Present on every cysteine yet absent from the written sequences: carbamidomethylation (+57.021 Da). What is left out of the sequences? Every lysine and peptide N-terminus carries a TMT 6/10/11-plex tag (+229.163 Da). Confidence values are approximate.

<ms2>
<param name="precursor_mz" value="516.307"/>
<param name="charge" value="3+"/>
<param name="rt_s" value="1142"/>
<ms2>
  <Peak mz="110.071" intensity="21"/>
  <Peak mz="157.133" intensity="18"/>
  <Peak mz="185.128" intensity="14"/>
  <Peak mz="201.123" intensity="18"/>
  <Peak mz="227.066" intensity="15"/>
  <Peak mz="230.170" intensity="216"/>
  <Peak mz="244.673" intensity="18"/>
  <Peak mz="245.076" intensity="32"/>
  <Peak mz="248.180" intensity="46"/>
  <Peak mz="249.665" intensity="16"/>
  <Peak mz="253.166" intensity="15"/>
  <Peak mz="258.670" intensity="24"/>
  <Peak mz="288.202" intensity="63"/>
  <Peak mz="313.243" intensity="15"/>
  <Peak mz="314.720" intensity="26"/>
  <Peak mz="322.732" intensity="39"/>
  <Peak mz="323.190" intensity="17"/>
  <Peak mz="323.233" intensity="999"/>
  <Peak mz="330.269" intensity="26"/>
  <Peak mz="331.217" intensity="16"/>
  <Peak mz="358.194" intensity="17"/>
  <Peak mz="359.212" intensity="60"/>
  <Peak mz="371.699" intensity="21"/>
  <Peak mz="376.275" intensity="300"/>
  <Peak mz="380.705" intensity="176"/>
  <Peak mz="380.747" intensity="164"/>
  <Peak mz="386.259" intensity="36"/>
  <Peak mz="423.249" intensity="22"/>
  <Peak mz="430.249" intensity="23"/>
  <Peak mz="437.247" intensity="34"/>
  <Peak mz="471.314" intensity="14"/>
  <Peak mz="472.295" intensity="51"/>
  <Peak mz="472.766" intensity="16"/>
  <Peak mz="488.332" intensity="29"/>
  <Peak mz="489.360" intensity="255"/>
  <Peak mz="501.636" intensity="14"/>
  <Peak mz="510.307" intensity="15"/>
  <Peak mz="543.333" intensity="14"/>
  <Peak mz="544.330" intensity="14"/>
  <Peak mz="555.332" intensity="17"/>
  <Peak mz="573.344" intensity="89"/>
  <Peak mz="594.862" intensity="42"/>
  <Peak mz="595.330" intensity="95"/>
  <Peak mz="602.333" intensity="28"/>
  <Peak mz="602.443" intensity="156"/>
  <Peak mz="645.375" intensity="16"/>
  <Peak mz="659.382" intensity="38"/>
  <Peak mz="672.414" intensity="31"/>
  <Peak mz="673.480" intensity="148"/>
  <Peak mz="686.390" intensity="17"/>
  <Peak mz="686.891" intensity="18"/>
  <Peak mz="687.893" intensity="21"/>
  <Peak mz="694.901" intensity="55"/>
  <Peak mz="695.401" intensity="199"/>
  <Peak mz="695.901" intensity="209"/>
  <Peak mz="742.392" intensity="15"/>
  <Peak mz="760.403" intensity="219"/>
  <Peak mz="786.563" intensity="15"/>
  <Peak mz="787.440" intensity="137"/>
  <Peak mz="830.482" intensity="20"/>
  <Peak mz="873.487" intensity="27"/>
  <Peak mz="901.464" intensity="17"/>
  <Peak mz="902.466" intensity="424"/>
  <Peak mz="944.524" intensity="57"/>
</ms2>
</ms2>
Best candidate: ELTVDDLRK, 0.90
Formula: C62[13C]8H121N15[15N]2O21; Theoretical neutral mass: 1545.9132 Da; Explained intensity: 52%; Backbone bonds with an ion: 7 of 8; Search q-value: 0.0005; Order not fixed by the main ion series: L7-R8
Fragment matches:
  376.275 y1
  323.233 y3^2
  380.747 y4^2
  594.862 y8^2
  359.212 b1
  472.295 b2
  573.344 b3
  672.414 b4
  787.440 b5
  902.466 b6
  314.720 y3-NH3^2
  555.332 b3-H2O
  331.217 a1
  510.307 precursor-H2O^3
  201.123 internal TV
  230.170 intact tag

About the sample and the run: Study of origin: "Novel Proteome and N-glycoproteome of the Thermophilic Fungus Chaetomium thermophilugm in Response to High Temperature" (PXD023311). The origin of the sample is Thermochaetoides thermophila. Mycelium ground in liquid nitrogen, phenol extraction, trypsin digestion, TMT-10plex labelling, high-pH reversed-phase fractionation; HILIC glycopeptide enrichment with PNGase F deglycosylation; nanoLC-MS/MS data-dependent acquisition on Orbitrap. Recorded for this sample: strain: CGMCC 3.17990; material: mycelium; medium: CCM medium; time: 3 days growth; temperature: 30, 50 and 55 °C mixed in one TMT set; fraction: 16. Enzyme: trypsin. MS/MS on Q Exactive Plus, fragmentation by HCD.